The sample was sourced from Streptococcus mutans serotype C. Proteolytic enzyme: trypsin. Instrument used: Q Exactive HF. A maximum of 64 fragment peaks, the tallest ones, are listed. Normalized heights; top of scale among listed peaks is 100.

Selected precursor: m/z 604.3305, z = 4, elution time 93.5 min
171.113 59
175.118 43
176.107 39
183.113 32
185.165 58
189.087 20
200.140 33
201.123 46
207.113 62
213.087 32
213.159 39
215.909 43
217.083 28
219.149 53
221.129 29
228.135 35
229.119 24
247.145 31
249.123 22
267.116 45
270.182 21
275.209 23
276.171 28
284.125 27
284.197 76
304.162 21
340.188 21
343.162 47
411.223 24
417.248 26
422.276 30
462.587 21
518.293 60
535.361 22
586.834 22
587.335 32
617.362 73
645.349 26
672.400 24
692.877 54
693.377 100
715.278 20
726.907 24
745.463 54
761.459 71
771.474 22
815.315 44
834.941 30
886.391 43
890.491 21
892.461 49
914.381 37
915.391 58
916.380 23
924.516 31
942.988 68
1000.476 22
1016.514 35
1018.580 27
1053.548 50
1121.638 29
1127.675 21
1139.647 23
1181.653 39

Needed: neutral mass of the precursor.
A neutral mass of 2413.293 Da follows from (m/z − 1.00728) × 4.

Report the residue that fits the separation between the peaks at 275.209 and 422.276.
The step is 147.067; phenylalanine (F) has residue mass 147.068 and matches it.

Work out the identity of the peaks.
y2	275.209
y3	422.276
y4	535.361
y6	761.459
y7	924.516
y8	1053.548
y9	1181.653
y12++	726.907
y14++	834.941
y15++	892.461
y16++	942.988
y17++	1016.514
b2	171.113
b3	284.197
internal GIV	270.182
internal PEL	340.188
internal GIVF	417.248
internal ELFK	518.293

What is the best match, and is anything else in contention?
LGIVFTDTDSALKEYPELFKK
Match probability: 0.90

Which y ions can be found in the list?
y2, y3, y4, y6, y7, y8, y9, y12, y14, y15, y16 and y17.